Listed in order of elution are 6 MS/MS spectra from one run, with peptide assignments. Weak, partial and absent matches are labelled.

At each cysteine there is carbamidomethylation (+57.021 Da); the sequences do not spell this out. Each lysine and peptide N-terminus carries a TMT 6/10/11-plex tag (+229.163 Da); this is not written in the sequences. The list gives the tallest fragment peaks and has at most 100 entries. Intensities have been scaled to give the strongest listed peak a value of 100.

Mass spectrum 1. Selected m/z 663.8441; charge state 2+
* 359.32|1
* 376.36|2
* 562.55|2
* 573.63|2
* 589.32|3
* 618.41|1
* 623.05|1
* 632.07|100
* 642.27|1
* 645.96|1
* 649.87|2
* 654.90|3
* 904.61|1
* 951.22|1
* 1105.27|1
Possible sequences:
1) EM[Oxidation]CVGEK (fairly high)
Monoisotopic mass: 1325.6725 Da; Explained intensity: 4%; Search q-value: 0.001
Annotated peaks: y1 +K = 376.36 | parent-H2O 2+ = 654.90

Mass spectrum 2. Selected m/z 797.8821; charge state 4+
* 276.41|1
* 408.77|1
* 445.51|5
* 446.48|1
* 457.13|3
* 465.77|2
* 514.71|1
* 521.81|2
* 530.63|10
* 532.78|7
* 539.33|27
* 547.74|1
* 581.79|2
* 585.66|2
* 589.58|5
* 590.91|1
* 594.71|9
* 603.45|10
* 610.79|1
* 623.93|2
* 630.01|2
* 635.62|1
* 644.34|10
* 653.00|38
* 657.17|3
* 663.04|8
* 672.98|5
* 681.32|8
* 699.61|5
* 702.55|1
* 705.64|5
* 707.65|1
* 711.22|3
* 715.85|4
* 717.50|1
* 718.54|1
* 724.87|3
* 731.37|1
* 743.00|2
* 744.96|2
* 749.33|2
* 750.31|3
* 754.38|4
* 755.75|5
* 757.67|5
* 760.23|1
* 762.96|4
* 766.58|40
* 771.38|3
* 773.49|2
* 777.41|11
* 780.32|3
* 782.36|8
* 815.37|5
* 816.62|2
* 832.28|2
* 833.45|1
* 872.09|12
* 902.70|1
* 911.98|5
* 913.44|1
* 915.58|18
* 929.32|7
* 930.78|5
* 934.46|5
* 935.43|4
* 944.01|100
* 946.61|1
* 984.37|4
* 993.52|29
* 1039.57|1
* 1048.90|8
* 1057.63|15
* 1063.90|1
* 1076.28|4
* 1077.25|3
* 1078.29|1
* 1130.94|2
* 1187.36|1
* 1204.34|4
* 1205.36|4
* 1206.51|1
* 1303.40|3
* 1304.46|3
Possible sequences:
1) SGASGPENFQVGSM[Oxidation]PPAQQQITSGQM[Oxidation]HR (fairly high)
Monoisotopic mass: 3187.4978 Da; Explained intensity: 3%; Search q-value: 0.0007; Source protein: Talin-1 (TLN1, Q9Y490); Protein's organism: Homo sapiens
Annotated peaks: y5 = 644.34 | y13 2+ = 749.33 | b8 = 929.32

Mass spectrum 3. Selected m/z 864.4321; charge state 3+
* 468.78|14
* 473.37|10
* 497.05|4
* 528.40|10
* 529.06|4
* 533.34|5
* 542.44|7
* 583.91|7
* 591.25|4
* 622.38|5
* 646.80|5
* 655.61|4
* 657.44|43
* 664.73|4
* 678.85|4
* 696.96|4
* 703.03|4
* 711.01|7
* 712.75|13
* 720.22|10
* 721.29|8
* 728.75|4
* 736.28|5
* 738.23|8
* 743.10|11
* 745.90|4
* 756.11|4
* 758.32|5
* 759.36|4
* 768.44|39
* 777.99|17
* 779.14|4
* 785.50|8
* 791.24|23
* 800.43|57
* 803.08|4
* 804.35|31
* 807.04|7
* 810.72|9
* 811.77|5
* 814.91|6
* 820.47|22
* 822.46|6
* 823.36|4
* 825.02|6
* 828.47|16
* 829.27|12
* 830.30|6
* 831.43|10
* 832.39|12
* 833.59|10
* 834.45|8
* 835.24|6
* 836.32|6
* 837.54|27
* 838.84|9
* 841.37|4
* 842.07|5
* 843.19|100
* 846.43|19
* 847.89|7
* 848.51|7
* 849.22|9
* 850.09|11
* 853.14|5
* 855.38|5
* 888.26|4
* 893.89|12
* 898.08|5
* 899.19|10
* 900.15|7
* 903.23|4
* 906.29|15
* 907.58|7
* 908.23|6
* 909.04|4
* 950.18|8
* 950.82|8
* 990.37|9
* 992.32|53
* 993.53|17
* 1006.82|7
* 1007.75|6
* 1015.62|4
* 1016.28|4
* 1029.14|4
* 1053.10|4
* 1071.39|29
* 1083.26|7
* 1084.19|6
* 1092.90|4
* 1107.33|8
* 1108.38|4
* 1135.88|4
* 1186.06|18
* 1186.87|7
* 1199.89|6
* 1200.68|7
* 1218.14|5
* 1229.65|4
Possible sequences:
1) KAYDCM[Oxidation]LQDPGSFNFAPR (fairly high)
Monoisotopic mass: 2590.2714 Da; Explained intensity: 18%; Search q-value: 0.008; Source protein: Supervillin (SVIL, O95425); Protein's organism: Homo sapiens
Annotated peaks: y9 = 992.32 | y10 +D = 1107.33 | y14 2+ = 828.47 | b4 2+ = 468.78 | b8 2+ = 743.10 | b9 2+ +D = 800.43 | b10 2+ +P = 849.22 | y7-H2O = 820.47 | y10 M+1 = 1108.38

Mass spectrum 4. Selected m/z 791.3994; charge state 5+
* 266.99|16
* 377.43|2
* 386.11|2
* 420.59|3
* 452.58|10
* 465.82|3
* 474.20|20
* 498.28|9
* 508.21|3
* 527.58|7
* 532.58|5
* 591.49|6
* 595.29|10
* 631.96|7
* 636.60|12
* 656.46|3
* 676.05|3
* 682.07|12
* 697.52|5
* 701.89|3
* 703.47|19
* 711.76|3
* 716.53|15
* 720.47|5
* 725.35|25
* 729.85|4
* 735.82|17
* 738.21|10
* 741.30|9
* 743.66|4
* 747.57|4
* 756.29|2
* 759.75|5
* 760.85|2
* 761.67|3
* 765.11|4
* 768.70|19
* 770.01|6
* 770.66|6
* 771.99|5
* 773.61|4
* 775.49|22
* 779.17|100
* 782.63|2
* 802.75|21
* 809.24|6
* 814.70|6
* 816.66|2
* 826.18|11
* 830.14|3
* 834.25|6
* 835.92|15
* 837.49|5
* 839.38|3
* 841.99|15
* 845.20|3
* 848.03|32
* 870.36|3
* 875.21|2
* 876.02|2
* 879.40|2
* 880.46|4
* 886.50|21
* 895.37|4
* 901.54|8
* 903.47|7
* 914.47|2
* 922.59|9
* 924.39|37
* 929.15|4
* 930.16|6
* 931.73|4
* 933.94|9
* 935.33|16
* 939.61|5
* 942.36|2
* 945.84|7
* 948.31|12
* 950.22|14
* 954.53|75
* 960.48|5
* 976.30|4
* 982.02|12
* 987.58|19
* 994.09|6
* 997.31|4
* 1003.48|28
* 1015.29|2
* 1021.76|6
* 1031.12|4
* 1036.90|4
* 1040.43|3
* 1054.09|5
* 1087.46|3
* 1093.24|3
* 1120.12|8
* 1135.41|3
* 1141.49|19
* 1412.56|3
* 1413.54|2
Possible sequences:
1) M[Oxidation]VDENCVGFDHTVKPVSDMELETPTDKR (high)
Monoisotopic mass: 3951.9625 Da; Explained intensity: 40%; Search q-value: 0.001; Source protein: Multifunctional protein CAD (CAD, P27708); Protein's organism: Homo sapiens
Annotated peaks: y2 2+ +KR = 266.99 | y14 2+ = 924.39 | y18 3+ = 848.03 | y19 3+ +D = 886.50 | y20 3+ +F = 935.33 | y21 3+ +G = 954.53 | y22 3+ +V = 987.58 | b3 +M[Oxidation]VD = 591.49 | b4 +E = 720.47 | b5 +N = 834.25 | b10 = 1412.56 | b11 2+ +H = 775.49 | b14 2+ +TVK = 1054.09 | b18 3+ = 835.92 | b20 3+ +ME = 922.59 | b22 3+ +LE = 1003.48 | b26 3+ = 1141.49 | y15 3+ or b15 3+ = 735.82 | y16 3+ or b16 3+ = 768.70 | b12 2+ or y12 2+ = 826.18 | b10 M+1 = 1413.54

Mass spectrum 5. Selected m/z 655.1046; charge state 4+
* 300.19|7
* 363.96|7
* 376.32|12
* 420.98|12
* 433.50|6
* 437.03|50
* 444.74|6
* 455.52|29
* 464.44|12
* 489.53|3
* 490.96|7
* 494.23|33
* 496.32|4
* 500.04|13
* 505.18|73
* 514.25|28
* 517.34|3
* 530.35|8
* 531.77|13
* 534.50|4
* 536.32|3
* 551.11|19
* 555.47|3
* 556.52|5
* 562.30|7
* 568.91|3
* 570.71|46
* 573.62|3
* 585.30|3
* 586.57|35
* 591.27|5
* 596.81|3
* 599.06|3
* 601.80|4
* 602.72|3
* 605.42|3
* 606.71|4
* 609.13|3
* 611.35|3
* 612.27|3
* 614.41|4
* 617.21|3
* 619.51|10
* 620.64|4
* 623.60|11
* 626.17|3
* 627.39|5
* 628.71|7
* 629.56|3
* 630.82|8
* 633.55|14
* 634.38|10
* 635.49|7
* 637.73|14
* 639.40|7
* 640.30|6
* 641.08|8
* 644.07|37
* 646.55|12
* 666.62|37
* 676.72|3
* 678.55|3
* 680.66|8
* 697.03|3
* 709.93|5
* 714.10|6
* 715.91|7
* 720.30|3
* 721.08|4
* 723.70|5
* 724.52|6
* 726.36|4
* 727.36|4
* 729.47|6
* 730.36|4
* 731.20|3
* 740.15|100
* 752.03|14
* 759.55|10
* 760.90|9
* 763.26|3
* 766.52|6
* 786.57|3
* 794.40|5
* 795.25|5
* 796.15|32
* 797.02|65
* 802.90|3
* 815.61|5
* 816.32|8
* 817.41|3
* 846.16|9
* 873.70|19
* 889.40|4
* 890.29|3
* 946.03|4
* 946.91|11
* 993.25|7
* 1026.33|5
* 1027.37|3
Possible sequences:
1) HYPVNSVIFCALDPQDRK (high)
Monoisotopic mass: 2616.3888 Da; Explained intensity: 44%; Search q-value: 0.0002; Source protein: Tensin-3 (TNS3, Q68CZ2); Protein's organism: Homo sapiens
Annotated peaks: y1 +K = 376.32 | y5 2+ = 437.03 | y7 2+ +LD = 551.11 | y8 2+ +A = 586.57 | y9 2+ +C = 666.62 | y10 2+ +F = 740.15 | y11 2+ +I = 796.15 | y12 2+ +V = 846.16 | y14 2+ +NS = 946.91 | b2 +HY = 530.35 | b3 +P = 627.39 | b4 +V = 726.36 | b5 2+ +N = 420.98 | b6 2+ +S = 464.44 | b8 2+ +VI = 570.71 | b9 2+ +F = 644.07 | b11 2+ +CA = 759.55 | b13 2+ +LD = 873.70 | b7 2+ or y2-H2O = 514.25

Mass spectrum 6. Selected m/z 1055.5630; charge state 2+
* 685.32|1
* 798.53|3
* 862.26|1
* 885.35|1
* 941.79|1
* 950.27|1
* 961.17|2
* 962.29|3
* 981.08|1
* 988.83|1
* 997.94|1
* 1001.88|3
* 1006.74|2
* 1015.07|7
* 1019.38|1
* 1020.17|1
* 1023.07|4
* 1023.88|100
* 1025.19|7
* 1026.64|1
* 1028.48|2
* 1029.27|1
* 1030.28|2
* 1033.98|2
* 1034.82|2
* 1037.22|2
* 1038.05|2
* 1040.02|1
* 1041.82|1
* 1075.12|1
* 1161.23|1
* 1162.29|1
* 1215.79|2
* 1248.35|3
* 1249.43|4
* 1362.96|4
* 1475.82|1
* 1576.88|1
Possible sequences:
1) GM[Oxidation]TTLLSSLGAQCVIASR (low)
Annotated peaks: y9 = 961.17 | y12 +SSL = 1248.35 | a11 = 1249.43

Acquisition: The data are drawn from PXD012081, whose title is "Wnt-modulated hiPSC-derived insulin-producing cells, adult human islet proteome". Taxonomy: Homo sapiens. Conditions of this sample: run type: fraction series; material: hiPSC-derived pancreatic endocrine cells and adult pancreatic islets (mixed in TMT pool); extract: basic pH reversed-phase peptide fraction. Digested with trypsin. Mass spectrometer: Orbitrap Fusion. Fragmentation method: CID. Fragment masses are of low resolution, good to about 0.5 m/z.